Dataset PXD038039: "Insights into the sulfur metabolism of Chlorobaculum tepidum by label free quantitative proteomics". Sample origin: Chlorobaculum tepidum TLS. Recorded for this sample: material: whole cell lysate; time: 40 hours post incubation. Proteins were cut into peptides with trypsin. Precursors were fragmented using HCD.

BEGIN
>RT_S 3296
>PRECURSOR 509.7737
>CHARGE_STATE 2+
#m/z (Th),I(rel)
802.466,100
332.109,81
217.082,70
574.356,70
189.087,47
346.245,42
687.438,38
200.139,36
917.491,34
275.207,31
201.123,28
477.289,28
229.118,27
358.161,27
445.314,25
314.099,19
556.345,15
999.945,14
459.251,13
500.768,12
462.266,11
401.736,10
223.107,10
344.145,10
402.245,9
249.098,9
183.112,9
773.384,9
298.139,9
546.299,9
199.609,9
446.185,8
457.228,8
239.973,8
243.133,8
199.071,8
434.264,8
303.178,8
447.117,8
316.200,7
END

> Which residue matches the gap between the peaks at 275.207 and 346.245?
A residue mass of 71.037, that of alanine (A), matches the observed gap of 71.038.

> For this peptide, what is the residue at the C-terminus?
It is lysine (K).

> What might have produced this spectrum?
TDDIEVAKK, 0.99

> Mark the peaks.
a2: 189.087
b2-H2O: 199.071
AK internal: 200.139
DI-CO internal: 201.123
b2: 217.082
DI internal: 229.118
IE internal: 243.133
y2: 275.207
b3-H2O: 314.099
b3: 332.109
DDI internal: 344.145
y3: 346.245
DIE internal: 358.161
y7++: 401.736
y4: 445.314
DIEV internal: 457.228
y8++: 459.251
precursor-H2O++: 500.768
y5-H2O: 556.345
y5: 574.356
y6: 687.438
y7: 802.466
y8: 917.491